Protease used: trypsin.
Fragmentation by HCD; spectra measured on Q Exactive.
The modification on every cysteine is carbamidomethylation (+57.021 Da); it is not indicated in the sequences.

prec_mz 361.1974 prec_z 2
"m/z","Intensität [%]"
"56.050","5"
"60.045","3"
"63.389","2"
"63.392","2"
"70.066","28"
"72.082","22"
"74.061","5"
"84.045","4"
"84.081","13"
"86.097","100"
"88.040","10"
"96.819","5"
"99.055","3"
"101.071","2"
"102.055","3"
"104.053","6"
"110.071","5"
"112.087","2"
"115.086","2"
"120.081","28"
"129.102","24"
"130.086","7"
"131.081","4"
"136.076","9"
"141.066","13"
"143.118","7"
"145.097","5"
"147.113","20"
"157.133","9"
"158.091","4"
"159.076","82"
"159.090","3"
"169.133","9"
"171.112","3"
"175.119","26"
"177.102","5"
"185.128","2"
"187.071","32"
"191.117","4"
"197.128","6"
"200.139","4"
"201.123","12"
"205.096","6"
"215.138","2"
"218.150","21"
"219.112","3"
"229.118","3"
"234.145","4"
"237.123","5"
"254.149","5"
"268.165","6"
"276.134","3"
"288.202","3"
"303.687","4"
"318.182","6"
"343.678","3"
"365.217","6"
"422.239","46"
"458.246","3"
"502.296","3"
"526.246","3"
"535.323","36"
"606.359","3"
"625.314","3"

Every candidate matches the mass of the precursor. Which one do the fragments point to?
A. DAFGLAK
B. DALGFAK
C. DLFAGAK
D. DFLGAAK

B
Per candidate, the matched b and y ions number 7 for A, 9 for B, 5 for C and 4 for D.

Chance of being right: 0.99
Peak annotations:
147.11	y_1
218.15	y_2
365.22	y_3
422.24	y_4
535.32	y_5
268.17	y_5(2+)
606.36	y_6
303.69	y_6(2+)
187.07	b_2
129.10	y_1-18
130.09	y_1-17
200.14	y_2-18
201.12	y_2-17
88.04	a_1
159.08	a_2
143.12	internal-LG-28
157.13	internal-AL-28
171.11	internal-LG
177.10	internal-GF-28
185.13	internal-AL
191.12	internal-FA-28
205.10	internal-GF
219.11	internal-FA
276.13	internal-GFA
318.18	internal-LGF
84.08	imm(K-17)
86.10	imm(L/I)
120.08	imm(F)